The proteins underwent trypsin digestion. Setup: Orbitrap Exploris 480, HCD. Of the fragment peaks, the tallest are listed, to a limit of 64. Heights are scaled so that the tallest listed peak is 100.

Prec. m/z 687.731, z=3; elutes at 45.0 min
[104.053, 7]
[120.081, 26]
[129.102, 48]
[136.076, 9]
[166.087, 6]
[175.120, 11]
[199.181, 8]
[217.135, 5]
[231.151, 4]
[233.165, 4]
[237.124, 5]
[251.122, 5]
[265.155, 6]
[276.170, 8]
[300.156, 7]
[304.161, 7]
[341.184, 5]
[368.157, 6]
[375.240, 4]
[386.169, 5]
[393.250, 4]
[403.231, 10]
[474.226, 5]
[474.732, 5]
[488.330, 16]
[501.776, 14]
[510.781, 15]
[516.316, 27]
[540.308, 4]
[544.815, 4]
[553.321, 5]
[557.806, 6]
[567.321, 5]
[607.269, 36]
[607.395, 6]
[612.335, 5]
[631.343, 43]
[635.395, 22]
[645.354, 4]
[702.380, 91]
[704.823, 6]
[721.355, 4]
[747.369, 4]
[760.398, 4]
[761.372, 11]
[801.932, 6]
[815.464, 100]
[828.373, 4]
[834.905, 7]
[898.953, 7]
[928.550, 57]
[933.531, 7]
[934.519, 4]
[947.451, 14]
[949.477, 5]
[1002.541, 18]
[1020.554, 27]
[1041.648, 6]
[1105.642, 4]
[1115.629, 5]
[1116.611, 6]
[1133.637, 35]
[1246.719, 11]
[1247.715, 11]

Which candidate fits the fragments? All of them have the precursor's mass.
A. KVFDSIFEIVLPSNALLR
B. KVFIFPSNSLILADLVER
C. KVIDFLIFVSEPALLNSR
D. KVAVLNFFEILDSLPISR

Answer: B
Counting the matched b and y ions gives 2 for A, 16 for B, 1 for C and 3 for D.

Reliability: 0.99
Assignments:
* 175.12 = y1
* 304.16 = y2
* 403.23 = y3
* 516.32 = y4
* 631.34 = y5
* 702.38 = y6
* 815.46 = y7
* 928.55 = y8
* 375.24 = b3
* 635.40 = b5
* 933.53 = b8
* 1020.55 = b9
* 510.78 = b9^2
* 1133.64 = b10
* 567.32 = b10^2
* 1246.72 = b11
* 1002.54 = b9-H2O
* 501.78 = b9-H2O^2
* 1115.63 = b10-H2O
* 1116.61 = b10-NH3
* 607.40 = a5
* 1105.64 = a10
* 300.16 = int. LAD
* 386.17 = int. PSNS
* 612.34 = int. PSNSLI
* 120.08 = imm. F
* 1247.72 = b11 13C